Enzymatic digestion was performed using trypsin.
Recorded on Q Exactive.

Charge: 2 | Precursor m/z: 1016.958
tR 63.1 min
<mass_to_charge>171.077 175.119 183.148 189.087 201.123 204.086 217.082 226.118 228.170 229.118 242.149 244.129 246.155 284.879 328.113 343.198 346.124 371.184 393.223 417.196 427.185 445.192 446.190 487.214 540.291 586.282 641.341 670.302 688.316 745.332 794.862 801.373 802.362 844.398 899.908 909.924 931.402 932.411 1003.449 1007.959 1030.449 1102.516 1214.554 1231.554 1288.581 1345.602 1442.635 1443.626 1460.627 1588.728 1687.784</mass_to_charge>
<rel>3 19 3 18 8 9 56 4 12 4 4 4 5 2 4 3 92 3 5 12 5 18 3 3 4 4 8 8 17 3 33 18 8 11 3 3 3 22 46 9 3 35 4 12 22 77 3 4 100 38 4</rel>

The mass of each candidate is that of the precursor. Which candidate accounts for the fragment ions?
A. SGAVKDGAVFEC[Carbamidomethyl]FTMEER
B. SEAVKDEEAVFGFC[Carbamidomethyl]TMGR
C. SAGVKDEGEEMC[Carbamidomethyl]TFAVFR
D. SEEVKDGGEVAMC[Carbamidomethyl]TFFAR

D, which is SEEVKDGGEVAMC[Carbamidomethyl]TFFAR. Match counts for b and y ions: 1 for A, 2 for B, 1 for C and 24 for D.

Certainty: 99%
Peak assignments:
175.12	y1 +R
246.16	y2 +A
393.22	y3 +F
540.29	y4 +F
641.34	y5 +T
801.37	y6 +C[Carbamidomethyl]
932.41	y7 +M
1003.45	y8 +A
1102.52	y9 +V
1231.55	y10 +E
1288.58	y11 +G
1345.60	y12 +G
1460.63	y13 +D
1588.73	y14 +K
794.86	y14++
1687.78	y15 +V
844.40	y15++
217.08	b2 +SE
346.12	b3 +E
445.19	b4 +V
688.32	b6 +KD
745.33	b7 +G
802.36	b8 +G
931.40	b9 +E
1442.64	y13-H2O
899.91	y16-H2O++
328.11	b3-H2O
427.19	b4-H2O
670.30	b6-H2O
1214.55	b12-H2O
189.09	a2
417.20	a4
1007.96	prec-H2O++
201.12	internal-EV-CO
228.17	internal-VK
229.12	internal-EV
244.13	internal-KD
343.20	internal-VKD
1443.63	y13-H2O isotope